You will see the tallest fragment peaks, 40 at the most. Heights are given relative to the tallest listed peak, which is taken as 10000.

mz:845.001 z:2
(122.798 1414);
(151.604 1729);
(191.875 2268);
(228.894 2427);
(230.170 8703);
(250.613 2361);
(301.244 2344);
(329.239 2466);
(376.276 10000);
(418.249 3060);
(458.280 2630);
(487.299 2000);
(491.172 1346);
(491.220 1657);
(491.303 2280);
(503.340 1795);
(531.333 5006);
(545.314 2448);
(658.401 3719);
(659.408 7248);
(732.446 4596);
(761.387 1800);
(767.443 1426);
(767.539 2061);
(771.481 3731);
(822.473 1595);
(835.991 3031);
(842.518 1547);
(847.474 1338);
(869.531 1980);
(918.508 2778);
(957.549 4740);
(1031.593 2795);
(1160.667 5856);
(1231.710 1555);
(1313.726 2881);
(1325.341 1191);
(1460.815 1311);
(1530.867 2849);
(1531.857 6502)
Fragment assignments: 230.170 -> tag ion; 301.244 -> a1; 329.239 -> b1; 376.276 -> y1; 458.280 -> b2; 491.303 -> y2; 545.314 -> b3; 658.401 -> b4; 732.446 -> y4; 771.481 -> b5; 835.991 -> parent-H2O++; 842.518 -> b6; 847.474 -> y5; 918.508 -> y6; 957.549 -> b7; 1031.593 -> y7; 1231.710 -> y9; 1313.726 -> b10
Peptide: [TMT6plex]-VQ[Deamidated]SIIADQLDK[TMT6plex]
Assignment confidence: 99%
Modified residues: a TMT 6/10/11-plex tag on the N-terminus, deamidation on Q2 and a TMT 6/10/11-plex tag on K11
Formula: C69[13C]8H131N15[15N]2O24
Matched intensity: 52%
Bond coverage: 9 of 10
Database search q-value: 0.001
Organism: Lacticaseibacillus rhamnosus
Measured neutral mass: 1687.987 Da

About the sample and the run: Organism: Lacticaseibacillus rhamnosus. Experimental condition: strain: BS-Pro-8 (KCTC 15876BP); material: bacterial vesicles (extracellular vesicles and cell-derived vesicles, pooled); method: TMT 6-plex, nano-LC C18, Orbitrap Exploris 480; tmt channels: extracellular vesicles and cell-derived vesicles. Enzymatic digestion was performed using trypsin. Fragmentation was carried out by HCD.